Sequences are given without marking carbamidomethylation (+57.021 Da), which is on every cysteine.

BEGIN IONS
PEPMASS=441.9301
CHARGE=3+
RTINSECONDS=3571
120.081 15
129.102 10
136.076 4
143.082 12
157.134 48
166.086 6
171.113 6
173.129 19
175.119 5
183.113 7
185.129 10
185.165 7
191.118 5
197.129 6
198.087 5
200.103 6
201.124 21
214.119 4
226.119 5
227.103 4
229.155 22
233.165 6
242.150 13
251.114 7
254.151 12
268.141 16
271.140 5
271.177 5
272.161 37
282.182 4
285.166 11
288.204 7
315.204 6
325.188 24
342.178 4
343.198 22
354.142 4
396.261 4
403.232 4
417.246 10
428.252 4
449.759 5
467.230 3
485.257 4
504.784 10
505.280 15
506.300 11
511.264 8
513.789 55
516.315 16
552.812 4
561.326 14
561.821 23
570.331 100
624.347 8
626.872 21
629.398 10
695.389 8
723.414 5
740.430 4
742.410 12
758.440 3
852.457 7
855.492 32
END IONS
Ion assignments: y2 (288.204) | y3 (417.246) | y4 (516.315) | y5 (629.398) | y5^2 (315.204) | y6 (758.440) | y7 (855.492) | y7^2 (428.252) | y8^2 (506.300) | y9^2 (570.331) | y10^2 (626.872) | b2 (185.129) | b6 (695.389) | y2-NH3 (271.177) | y6-H2O (740.430) | y9-H2O^2 (561.326) | y9-NH3^2 (561.821) | a2 (157.134) | internal-PE (227.103) | internal-LQ (242.150) | internal-QR (285.166) | internal-QRPE (511.264)
Candidates: {"ALQRPELVERL": "99%"}
PTMs: none
Theoretical neutral mass: 1322.7670 Da
Precursor error: +1.1 ppm
Explained intensity: 46%
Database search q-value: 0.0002
Stretches of unproven order: R10-L11

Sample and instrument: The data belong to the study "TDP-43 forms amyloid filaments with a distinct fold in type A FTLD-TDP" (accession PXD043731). Biological source: Homo sapiens. The digestion used chymotrypsin. Spectra from Orbitrap Eclipse, fragmentation method HCD.